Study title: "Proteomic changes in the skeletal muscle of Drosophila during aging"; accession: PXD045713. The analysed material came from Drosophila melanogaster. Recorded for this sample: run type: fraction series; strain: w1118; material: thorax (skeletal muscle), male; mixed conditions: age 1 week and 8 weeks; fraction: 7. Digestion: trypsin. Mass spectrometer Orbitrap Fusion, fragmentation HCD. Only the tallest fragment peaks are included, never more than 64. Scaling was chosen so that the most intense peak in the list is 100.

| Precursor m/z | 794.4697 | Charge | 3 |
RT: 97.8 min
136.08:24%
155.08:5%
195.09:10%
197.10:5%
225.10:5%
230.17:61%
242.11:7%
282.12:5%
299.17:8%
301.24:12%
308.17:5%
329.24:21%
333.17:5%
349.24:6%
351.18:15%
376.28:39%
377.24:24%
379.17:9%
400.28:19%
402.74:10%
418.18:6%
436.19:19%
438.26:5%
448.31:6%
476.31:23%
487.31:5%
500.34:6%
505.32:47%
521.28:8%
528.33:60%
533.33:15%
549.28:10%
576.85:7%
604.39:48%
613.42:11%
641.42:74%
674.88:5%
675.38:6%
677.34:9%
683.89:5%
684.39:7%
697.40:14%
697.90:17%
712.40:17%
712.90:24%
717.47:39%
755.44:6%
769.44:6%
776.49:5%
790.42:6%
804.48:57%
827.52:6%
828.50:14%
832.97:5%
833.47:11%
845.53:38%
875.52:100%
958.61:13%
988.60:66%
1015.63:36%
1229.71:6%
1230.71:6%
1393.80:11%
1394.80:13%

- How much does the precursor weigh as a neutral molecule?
  A neutral mass of 2380.387 Da follows from (m/z − 1.00728) × 3.

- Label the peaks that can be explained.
  136.08 [imm. Y], 155.08 [internal PG], 195.09 [internal HG], 197.10 [internal SH-CO], 225.10 [internal SH], 230.17 [intact tag], 242.11 [internal PGS], 282.12 [internal GSH], 299.17 [internal GIQ], 301.24 [a1+], 308.17 [internal HGI], 329.24 [b1+], 376.28 [y1+], 379.17 [internal PGSH], 400.28 [b2+], 436.19 [internal PGSHG], 487.31 [y2-H2O+], 500.34 [a3+], 505.32 [y2+], 528.33 [b3+], 549.28 [internal PGSHGI], 576.85 [y8++], 604.39 [y3+], 613.42 [a4+], 641.42 [b4+], 674.88 [b11-H2O++], 675.38 [b11-H2O++ 13C], 683.89 [b11++], 684.39 [b11++ 13C], 697.40 [y11++], 697.90 [y11++ 13C], 712.40 [b12++], 712.90 [b12++ 13C], 717.47 [y4+], 776.49 [a5+], 804.48 [b5+], 827.52 [y5-H2O+], 828.50 [y5-NH3+], 832.97 [b14++], 845.53 [y5+], 875.52 [b6+], 958.61 [y6+], 988.60 [b7+], 1015.63 [y7+], 1229.71 [b10+], 1230.71 [b10+ 13C], 1393.80 [y11+], 1394.80 [y11+ 13C]

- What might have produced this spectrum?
  [TMT6plex]-VAQIYALPGSHGIQLVEK[TMT6plex]
Match probability: 99%
Other possibilities: none

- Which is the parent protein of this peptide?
  Trifunctional purine biosynthetic protein adenosine-3 (Gart, P00967), residues 27 to 44; it is shared, with other genes numbering 1.

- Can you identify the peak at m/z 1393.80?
  The peak at m/z 1393.80 is the ion y11+, which here means the last 11 residues (PGSHGIQLVEK), charge 1+.

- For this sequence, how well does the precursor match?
  Expected m/z 794.4701; deviation -0.5 ppm.